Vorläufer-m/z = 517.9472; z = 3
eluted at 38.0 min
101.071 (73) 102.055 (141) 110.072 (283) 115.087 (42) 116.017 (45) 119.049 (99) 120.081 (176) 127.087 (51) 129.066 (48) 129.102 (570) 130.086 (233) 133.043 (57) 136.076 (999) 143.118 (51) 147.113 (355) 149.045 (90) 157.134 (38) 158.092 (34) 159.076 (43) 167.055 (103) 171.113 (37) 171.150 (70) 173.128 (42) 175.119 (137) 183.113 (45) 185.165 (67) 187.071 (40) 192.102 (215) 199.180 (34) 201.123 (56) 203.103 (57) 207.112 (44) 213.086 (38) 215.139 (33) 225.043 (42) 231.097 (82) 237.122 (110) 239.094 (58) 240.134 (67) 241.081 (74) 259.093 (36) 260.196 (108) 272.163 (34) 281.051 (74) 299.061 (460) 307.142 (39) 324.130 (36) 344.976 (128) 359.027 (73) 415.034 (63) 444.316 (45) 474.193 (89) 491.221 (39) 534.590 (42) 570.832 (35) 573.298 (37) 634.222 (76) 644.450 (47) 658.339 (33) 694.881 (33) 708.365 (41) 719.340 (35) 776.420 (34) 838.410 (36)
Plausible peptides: {"YTEEEQKTVALIK": 0.90}
PTMs: none
Mass error: +0.4 ppm
Backbone bonds with an ion: 4 of 12
Organism: Homo sapiens
Precursor neutral mass: 1550.820 Da
Residues whose order the peaks leave open: T2-V9, A10-L11
Fragment annotation:
136.076 → Imm-Y
129.102 → y1-H2O
147.113 → y1
130.086 → y1-NH3
102.055 → Imm-E
237.122 → a2
260.196 → y2
101.071 → Imm-Q
444.316 → y4
570.832 → y10-H2O^2
776.420 → precursor^2
272.163 → int(TVA)
694.881 → y12^2

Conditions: The sample originates from Homo sapiens. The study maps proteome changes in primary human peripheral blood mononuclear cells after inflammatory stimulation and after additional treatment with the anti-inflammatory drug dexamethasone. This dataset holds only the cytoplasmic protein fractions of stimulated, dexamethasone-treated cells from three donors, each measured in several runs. enzyme=trypsin. Ions fragmented via HCD.